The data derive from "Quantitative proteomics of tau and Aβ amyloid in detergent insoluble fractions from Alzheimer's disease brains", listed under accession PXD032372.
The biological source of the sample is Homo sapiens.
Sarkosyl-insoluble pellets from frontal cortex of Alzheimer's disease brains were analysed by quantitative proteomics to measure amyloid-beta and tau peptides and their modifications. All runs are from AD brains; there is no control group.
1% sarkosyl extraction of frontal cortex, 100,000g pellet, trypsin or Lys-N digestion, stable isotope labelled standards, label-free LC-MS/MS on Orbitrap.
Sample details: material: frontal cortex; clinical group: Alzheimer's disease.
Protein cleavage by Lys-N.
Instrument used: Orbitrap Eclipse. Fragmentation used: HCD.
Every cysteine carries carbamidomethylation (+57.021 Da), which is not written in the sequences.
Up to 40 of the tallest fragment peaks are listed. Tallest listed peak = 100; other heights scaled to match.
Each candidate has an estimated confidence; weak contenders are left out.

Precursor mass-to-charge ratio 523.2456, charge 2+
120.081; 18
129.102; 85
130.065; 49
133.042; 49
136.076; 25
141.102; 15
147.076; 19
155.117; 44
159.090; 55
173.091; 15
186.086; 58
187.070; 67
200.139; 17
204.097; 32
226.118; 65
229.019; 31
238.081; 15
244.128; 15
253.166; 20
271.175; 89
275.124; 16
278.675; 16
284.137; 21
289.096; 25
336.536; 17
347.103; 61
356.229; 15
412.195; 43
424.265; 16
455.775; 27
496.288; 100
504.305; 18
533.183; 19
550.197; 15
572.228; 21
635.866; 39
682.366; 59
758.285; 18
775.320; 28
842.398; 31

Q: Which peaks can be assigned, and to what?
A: [(204.097, "y2"), (775.320, "y6"), (200.139, "b2"), (271.175, "b3"), (496.288, "b5"), (682.366, "b6"), (842.398, "b7"), (186.086, "y2-H2O"), (187.070, "y2-NH3"), (347.103, "y3-NH3"), (533.183, "y4-NH3"), (758.285, "y6-NH3"), (253.166, "b3-H2O"), (226.118, "internal PQ"), (289.096, "internal CQ"), (412.195, "internal PQW"), (572.228, "internal PQWC"), (133.042, "imm C(cam)"), (159.090, "imm W")]

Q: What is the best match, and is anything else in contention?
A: KAAPQWCQG
How sure: 99%

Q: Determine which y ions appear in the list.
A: y2 and y6.

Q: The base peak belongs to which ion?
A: At m/z 496.288 the ion is b5, which denotes the first 5 residues (KAAPQ), charge 1+.

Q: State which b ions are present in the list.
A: b2, b3, b5, b6 and b7.

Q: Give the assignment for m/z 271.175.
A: The identity of the m/z 271.175 peak is b3: the first 3 residues (KAA), charge 1+.